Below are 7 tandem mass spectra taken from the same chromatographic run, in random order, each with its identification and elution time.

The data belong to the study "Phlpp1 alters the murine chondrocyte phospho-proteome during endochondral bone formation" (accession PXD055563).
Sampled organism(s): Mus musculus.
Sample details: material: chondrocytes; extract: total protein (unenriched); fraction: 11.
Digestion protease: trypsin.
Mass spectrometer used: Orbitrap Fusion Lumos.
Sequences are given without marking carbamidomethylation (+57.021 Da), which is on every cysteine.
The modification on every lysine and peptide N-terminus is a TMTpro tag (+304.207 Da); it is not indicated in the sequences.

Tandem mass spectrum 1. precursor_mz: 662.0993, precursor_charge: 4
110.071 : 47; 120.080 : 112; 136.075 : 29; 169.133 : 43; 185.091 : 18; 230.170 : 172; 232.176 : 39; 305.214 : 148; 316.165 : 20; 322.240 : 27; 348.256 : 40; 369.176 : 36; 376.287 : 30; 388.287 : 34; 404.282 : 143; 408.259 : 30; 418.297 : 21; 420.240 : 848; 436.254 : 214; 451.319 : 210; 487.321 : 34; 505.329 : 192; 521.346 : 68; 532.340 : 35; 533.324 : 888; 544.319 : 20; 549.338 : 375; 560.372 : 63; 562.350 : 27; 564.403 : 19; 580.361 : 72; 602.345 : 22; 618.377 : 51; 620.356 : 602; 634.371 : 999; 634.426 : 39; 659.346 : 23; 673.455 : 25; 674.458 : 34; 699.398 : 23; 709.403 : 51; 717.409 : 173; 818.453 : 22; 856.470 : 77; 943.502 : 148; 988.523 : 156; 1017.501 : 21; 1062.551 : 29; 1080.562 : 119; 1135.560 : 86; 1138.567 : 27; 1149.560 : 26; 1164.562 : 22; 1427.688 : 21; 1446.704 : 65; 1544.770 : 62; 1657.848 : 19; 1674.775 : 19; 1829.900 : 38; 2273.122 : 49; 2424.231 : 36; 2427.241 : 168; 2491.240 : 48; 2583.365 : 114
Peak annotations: y(1)+ +K at 451.319, y(2)+ +E at 580.361, y(3)+ +E at 709.403, y(4)+ +F at 856.470, y(5)+ +S at 943.502, y(6)+ +H at 1080.562, y(10)+ at 1544.770, y(11)+ +I at 1657.848, y(13)+ +GD at 1829.900, b(1)+ +V at 404.282, b(2)+ +T at 505.329, b(3)+ +D at 620.356, b(4)+ +P at 717.409, b(7)+ +VGD at 988.523, y(2)-H2O+ at 562.350, y(6)-H2O+ at 1062.551, y(9)-H2O+ at 1427.688, b(2)-H2O+ at 487.321, b(3)-H2O+ at 602.345, b(4)-H2O+ at 699.398, a(1)+ at 376.287, internal DPVG at 369.176, Imm-H at 110.071, Imm-F at 120.080, cleaved tag at 305.214
Proposed peptide: VTDPVGDIVSFMHSFEEK
Match confidence: confident, 99%
Retention time: 129.2 min

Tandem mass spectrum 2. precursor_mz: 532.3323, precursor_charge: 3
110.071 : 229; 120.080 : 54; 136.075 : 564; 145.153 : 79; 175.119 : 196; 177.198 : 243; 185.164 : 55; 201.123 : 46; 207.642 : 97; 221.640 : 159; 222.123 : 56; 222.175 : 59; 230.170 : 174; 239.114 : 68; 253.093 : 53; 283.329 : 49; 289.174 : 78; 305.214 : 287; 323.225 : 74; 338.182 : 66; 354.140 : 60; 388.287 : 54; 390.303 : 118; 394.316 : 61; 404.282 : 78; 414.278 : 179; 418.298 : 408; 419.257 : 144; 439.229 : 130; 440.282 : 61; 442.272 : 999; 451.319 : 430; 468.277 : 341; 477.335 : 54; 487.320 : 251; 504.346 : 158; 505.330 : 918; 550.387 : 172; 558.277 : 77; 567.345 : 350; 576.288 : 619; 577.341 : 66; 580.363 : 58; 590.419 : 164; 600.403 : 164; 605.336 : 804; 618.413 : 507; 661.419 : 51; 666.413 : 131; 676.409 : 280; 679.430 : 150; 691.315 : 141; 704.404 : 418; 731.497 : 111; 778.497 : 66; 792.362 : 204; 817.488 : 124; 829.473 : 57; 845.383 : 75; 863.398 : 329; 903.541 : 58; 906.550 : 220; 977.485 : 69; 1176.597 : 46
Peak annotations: y(1)+ +K at 451.319, y(2)+ +V at 550.387, y(3)+ +E at 679.430, y(4)+ +V at 778.497, b(1)+ +H at 442.272, b(1)++ at 221.640, b(2)+ +Y at 605.336, b(3)+ +V at 704.404, b(4)+ +L at 817.488, y(3)-H2O+ at 661.419, y(6)-NH3++ at 487.320, a(1)+ at 414.278, a(2)+ at 577.341, a(3)+ at 676.409, Imm-H at 110.071, Imm-Y at 136.075, cleaved tag at 305.214
Proposed peptide: HYVLVEVK
Match confidence: confident, 99%
Probable second peptide in the scan: LSIIATDHTYR (3+, m/z 531.97): y(1)+ at 175.119, y(2)+ at 338.182, y(3)+ at 439.229, b(2)+ at 505.330, y(4)+ at 576.288, b(3)+ at 618.413, y(5)+ at 691.315, b(4)+ at 731.497, y(6)+ at 792.362, y(7)+ at 863.398, y(10)+ at 1176.597
Retention time: 72.8 min

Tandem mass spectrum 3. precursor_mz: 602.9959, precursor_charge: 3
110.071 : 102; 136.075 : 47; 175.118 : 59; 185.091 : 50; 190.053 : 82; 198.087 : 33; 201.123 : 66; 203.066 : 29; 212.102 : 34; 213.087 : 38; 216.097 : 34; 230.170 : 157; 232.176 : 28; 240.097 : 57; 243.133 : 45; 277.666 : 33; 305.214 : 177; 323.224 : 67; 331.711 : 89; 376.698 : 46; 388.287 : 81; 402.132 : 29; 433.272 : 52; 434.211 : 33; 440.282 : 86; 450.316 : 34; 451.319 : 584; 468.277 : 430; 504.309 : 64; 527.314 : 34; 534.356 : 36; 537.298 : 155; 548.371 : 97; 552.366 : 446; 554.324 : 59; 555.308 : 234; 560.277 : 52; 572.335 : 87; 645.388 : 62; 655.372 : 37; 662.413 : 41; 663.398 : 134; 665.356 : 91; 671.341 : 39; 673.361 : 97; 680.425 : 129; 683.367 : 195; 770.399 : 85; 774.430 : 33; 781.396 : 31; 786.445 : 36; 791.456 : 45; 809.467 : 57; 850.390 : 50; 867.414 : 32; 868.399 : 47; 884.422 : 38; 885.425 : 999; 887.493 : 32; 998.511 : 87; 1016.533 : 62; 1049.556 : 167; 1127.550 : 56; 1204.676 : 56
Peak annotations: y(1)+ +K at 451.319, y(2)+ +T at 552.366, y(3)+ +Q at 680.425, y(4)+ +E at 809.467, b(1)+ +Y at 468.277, b(2)+ +S at 555.308, b(3)+ +Q at 683.367, b(4)+ +S at 770.399, b(5)+ +D at 885.425, b(6)+ +L at 998.511, b(7)+ +E at 1127.550, y(2)-H2O+ at 534.356, y(3)-H2O+ at 662.413, y(3)-NH3+ at 663.398, y(3)-H2O++ at 331.711, y(4)-H2O+ at 791.456, b(2)-H2O+ at 537.298, b(3)-H2O+ at 665.356, b(5)-H2O+ at 867.414, b(5)-NH3+ at 868.399, a(1)+ at 440.282, a(2)+ at 527.314, a(3)+ at 655.372, internal SQ-H2O at 198.087, internal SD at 203.066, internal SQ at 216.097, internal LE at 243.133, Imm-Y at 136.075, cleaved tag at 305.214
Proposed peptide: YSQSDLEQTK
Match confidence: confident, 99%
Retention time: 56.8 min

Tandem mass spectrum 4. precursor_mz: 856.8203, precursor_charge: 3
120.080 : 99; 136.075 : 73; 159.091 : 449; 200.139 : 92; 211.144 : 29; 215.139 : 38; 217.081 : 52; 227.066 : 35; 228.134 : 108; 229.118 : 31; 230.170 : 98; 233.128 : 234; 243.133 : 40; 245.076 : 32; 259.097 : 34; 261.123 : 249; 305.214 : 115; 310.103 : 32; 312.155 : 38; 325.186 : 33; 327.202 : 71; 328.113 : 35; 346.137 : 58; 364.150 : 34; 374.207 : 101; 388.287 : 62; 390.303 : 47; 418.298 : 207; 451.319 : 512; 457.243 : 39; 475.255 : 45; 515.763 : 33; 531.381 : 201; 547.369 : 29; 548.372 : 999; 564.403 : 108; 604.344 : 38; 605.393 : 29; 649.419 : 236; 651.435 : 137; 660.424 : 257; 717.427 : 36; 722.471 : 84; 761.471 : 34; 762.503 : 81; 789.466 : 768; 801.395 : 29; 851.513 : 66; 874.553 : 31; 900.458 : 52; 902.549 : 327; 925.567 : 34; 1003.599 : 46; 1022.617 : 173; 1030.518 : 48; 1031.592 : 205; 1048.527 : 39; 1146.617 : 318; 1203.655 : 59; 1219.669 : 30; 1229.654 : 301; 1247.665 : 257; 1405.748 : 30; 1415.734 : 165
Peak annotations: y(1)+ +K at 451.319, y(2)+ +P at 548.372, y(3)+ +T at 649.419, y(4)+ +L at 762.503, y(5)+ +Y at 925.567, y(6)+ +P at 1022.617, b(1)+ +L at 418.298, b(2)+ +L at 531.381, b(3)+ +E at 660.424, b(4)+ +E at 789.466, b(5)+ +L at 902.549, b(6)+ +E at 1031.592, b(7)+ +D at 1146.617, b(8)+ +T at 1247.665, b(8)-H2O+ at 1229.654, b(9)-H2O+ at 1415.734, a(1)+ at 390.303, a(4)+ at 761.471, a(5)+ at 874.553, a(6)+ at 1003.599, a(8)+ at 1219.669, internal LP at 211.144, internal LT at 215.139, internal DT at 217.081, internal ED-H2O at 227.066, internal PY-CO at 233.128, internal LE at 243.133, internal ED at 245.076, internal PY at 261.123, internal LPY at 374.207, internal PYLT at 475.255, Imm-Y at 136.075, Imm-W at 159.091, cleaved tag at 305.214
Proposed peptide: LLEELEDTWLPYLTPK
Match confidence: confident, 99%
Retention time: 133.2 min

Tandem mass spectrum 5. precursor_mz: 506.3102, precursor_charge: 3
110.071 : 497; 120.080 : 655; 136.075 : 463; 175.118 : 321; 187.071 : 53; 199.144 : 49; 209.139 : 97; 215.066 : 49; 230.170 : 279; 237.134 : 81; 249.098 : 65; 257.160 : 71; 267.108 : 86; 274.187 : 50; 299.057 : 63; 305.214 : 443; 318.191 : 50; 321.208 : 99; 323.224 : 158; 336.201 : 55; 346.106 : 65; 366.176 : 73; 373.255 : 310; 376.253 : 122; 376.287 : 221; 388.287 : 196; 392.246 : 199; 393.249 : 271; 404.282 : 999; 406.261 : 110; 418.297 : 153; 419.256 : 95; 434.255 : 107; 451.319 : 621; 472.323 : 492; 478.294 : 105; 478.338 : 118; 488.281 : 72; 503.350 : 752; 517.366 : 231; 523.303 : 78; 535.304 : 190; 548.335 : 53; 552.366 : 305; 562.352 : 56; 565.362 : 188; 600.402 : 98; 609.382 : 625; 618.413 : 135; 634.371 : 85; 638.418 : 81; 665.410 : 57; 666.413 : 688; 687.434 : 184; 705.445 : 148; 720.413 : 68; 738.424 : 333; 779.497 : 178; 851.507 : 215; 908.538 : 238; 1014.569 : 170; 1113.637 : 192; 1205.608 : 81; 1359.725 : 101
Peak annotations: y(1)+ +R at 175.118, y(2)+ +V at 274.187, y(3)+ +V at 373.255, y(4)+ +V at 472.323, y(5)+ +H at 609.382, y(6)+ +E at 738.424, y(7)+ +L at 851.507, y(8)+ +Y at 1014.569, y(9)+ +V at 1113.637, b(1)+ +V at 404.282, b(2)+ +V at 503.350, b(3)+ +Y at 666.413, b(4)+ +L at 779.497, b(5)+ +E at 908.538, b(6)++ +H at 523.303, y(2)-NH3+ at 257.160, y(6)-H2O+ at 720.413, a(1)+ at 376.287, a(3)+ at 638.418, internal VV at 199.144, internal HV-CO at 209.139, internal HV at 237.134, internal EH-H2O at 249.098, internal EH at 267.108, internal HVV at 336.201, internal EHV at 366.176, Imm-H at 110.071, Imm-Y at 136.075, cleaved tag at 305.214
Proposed peptide: VVYLEHVVVR
Match confidence: confident, 99%
Retention time: 85.2 min

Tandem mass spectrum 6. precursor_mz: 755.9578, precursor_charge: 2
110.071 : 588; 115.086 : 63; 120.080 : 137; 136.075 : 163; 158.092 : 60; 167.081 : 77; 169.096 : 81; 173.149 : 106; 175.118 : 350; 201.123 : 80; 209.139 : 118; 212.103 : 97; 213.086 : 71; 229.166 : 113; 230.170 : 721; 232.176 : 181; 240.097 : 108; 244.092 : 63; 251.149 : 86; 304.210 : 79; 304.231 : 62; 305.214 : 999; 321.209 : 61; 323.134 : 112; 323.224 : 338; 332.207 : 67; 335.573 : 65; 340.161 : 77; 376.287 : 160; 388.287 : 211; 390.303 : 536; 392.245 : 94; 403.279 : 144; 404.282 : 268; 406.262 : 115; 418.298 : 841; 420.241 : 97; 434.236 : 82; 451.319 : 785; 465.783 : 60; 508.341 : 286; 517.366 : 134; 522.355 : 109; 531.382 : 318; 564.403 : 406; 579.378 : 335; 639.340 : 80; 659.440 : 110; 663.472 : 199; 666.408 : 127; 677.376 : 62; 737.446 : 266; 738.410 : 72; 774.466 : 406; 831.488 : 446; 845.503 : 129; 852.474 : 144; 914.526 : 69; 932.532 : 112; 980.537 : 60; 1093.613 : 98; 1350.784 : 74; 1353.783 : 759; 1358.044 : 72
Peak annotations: y(1)+ +K at 451.319, y(2)+ +G at 508.341, y(3)+ +A at 579.378, y(4)+ +S at 666.408, y(5)+ +A at 737.446, y(6)+ +D at 852.474, y(7)+ +Q at 980.537, y(8)+ +L at 1093.613, b(1)+ +I at 418.298, b(2)+ +L at 531.382, b(3)+ +Q at 659.440, b(4)+ +D at 774.466, b(5)+ +A at 845.503, b(6)+ +S at 932.532, b(6)-H2O+ at 914.526, a(1)+ at 390.303, cleaved tag at 305.214
Proposed peptide: ILQDASAGK
Match confidence: confident, 99%
Retention time: 70.7 min

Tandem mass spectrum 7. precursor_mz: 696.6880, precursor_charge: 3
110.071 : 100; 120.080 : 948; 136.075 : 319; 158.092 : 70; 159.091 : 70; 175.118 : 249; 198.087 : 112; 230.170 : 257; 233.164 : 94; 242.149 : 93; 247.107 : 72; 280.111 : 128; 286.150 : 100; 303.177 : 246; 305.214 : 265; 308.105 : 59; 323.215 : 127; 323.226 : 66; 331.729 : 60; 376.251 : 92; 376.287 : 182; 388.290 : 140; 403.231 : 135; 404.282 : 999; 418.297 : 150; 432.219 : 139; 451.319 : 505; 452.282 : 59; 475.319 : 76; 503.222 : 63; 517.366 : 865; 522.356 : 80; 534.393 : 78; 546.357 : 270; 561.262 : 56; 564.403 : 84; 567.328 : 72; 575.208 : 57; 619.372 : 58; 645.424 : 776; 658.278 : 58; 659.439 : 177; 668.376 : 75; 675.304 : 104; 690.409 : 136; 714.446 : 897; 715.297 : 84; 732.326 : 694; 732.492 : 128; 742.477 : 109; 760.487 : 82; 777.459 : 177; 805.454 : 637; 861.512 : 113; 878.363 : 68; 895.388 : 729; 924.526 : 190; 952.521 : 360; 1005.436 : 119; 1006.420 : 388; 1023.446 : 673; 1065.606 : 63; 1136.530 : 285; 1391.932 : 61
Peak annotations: y(1)+ +R at 175.118, y(2)+ +Q at 303.177, y(3)+ +E at 432.219, y(4)+ +E at 561.262, y(5)+ +N at 675.304, y(6)+ +G at 732.326, y(7)+ +Y at 895.388, y(8)+ +Q at 1023.446, y(9)+ +I at 1136.530, b(1)+ +V at 404.282, b(2)+ +I at 517.366, b(3)+ +Q at 645.424, b(4)+ +C at 805.454, b(5)+ +F at 952.521, b(6)+ +I at 1065.606, y(1)-NH3+ at 158.092, y(2)-NH3+ at 286.150, y(5)-NH3+ at 658.278, y(6)-NH3+ at 715.297, y(7)-NH3+ at 878.363, y(8)-H2O+ at 1005.436, y(8)-NH3+ at 1006.420, y(8)-H2O++ at 503.222, a(1)+ at 376.287, a(4)+ at 777.459, a(5)+ at 924.526, internal IQ at 242.149, internal CF-CO at 280.111, internal CF at 308.105, Imm-F at 120.080, Imm-Y at 136.075, cleaved tag at 305.214
Proposed peptide: VIQCFIQYGNEEQR
Match confidence: confident, 99%
Retention time: 97.3 min